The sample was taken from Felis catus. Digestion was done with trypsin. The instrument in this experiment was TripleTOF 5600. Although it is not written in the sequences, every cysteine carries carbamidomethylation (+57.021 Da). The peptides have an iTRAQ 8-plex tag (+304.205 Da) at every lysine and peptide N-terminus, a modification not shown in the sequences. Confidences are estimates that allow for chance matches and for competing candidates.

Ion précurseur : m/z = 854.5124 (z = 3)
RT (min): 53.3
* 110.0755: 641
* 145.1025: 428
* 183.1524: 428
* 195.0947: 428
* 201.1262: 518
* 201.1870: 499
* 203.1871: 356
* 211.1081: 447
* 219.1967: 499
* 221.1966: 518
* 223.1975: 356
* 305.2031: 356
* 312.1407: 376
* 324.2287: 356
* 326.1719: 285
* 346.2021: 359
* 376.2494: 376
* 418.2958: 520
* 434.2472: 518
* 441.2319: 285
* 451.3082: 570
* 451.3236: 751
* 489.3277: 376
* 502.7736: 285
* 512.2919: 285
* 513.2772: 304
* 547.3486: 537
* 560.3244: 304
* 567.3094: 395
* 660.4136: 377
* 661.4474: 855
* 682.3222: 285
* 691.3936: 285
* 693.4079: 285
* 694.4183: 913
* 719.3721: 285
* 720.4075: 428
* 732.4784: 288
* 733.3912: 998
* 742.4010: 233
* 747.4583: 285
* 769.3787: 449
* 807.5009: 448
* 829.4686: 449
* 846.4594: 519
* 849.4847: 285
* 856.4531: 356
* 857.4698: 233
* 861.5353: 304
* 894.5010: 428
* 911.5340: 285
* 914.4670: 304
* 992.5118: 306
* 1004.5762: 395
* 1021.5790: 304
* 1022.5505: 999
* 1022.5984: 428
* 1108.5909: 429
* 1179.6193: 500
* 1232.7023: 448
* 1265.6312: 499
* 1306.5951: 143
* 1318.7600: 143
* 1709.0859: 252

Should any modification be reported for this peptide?
No, none to report.

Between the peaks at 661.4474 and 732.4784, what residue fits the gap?
Gap of 71.0310 observed, consistent with residue mass 71.0371 for alanine (A).

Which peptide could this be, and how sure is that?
{"EIFLSQPILLELEAPLK": 0.99}

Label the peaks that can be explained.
{"internal PIL": 324.2287, "b1+": 434.2472, "y1+": 451.3236, "b2+": 547.3486, "y3+": 661.4474, "b3+": 694.4183, "y4+": 732.4784, "b4+": 807.5009, "y5+": 861.5353, "b6-H2O+": 1004.5762, "b6+": 1022.5984, "b8+": 1232.7023}

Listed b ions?
b1, b2, b3, b4, b6 and b8.